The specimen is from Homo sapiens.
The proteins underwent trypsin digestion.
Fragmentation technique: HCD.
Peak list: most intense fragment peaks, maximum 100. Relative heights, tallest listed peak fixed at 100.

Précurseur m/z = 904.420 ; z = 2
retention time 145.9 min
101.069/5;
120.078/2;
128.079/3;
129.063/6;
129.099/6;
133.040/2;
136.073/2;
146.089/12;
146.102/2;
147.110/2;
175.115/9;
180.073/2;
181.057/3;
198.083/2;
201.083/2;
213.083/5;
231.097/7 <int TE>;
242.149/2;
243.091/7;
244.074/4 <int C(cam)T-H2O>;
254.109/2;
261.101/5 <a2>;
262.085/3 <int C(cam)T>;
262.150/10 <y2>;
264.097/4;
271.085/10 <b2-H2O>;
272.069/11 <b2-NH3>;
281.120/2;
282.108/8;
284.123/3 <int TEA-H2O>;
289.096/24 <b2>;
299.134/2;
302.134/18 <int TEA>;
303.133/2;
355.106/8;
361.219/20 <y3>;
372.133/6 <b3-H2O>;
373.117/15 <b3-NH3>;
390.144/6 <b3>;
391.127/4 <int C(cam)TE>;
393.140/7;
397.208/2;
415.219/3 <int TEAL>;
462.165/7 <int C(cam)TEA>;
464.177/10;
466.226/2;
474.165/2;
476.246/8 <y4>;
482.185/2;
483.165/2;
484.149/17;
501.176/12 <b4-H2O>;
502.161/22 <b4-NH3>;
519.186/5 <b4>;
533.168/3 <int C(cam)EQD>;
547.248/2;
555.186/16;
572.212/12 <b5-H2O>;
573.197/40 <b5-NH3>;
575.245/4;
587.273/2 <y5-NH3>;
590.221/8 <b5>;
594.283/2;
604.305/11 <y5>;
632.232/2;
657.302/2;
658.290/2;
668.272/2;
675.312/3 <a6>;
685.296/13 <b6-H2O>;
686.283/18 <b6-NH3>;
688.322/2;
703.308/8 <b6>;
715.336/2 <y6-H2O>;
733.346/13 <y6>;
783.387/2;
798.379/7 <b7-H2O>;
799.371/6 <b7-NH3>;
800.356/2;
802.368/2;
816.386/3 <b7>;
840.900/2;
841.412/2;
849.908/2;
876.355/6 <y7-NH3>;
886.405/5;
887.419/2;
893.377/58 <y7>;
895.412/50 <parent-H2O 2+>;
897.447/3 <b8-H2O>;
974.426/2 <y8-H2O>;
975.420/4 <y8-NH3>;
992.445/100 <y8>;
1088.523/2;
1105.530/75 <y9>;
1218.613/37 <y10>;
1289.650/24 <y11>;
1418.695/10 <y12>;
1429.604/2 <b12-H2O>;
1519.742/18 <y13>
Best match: QC(cam)TEALIVC(cam)EQDVSR (near certain, 99%)
Mods: carbamidomethylation on C2 and carbamidomethylation on C9
Molecular formula: C72H122N22O28S2
Monoisotopic mass: 1806.8240 Da
Share of listed intensity explained: 79%
Source protein: Testis-specific gene 10 protein (TSGA10, Q9BZW7)